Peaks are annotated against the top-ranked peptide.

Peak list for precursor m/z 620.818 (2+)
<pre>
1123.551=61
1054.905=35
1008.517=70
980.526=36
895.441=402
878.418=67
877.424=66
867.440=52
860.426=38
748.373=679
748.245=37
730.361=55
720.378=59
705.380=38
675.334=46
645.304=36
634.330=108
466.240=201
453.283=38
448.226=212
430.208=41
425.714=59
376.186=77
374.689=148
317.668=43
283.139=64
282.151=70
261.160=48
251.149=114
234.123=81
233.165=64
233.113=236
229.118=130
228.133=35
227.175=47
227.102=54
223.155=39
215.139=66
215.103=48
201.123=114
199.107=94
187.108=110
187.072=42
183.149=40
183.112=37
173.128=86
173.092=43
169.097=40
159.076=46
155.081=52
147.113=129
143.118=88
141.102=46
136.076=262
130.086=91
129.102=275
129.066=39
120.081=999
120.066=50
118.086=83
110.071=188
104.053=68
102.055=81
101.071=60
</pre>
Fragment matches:
ion	m/z
imm. H	110.071
y1+	118.086
imm. F	120.081
int. PA-CO	141.102
int. GT	159.076
int. PA	169.097
int. TP	199.107
int. LD-CO	201.123
y2-H2O+	215.103
a2+	223.155
int. LD	229.118
y2+	233.113
int. FL-CO	233.165
b2+	251.149
int. FL	261.160
b6++	282.151
int. PAN	283.139
b7++	317.668
b8++	374.689
int. FLD	376.186
int. PANF	430.208
b9++	448.226
b5+	466.240
b7+	634.330
a8+	720.378
b8-H2O+	730.361
b8+	748.373
a9+	867.440
b9-H2O+	877.424
b9-NH3+	878.418
b9+	895.441
a10+	980.526
b10+	1008.517
b11+	1123.551
Putative peptide: LHGGTPANFLDV - near certain, 99%
Calculated mass: 1239.6248 Da
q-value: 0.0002
Protein match: Succinate--CoA ligase [ADP-forming] subunit beta, mitochondrial (SUCLA2, Q9P2R7)
Residues: 337-348
Measured neutral mass: 1239.621 Da
Cleavage: one end was not made by the enzyme
Order not shown by the fragments: L1-H2, G3-T5

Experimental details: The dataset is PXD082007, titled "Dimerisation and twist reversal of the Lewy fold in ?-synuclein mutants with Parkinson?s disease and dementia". The material is from Homo sapiens. Sample conditions: material: brain; extract: sarkosyl-insoluble fraction; method: label-free LC-MS/MS, Q Exactive Plus. The sample was digested using trypsin. MS/MS fragmentation: HCD.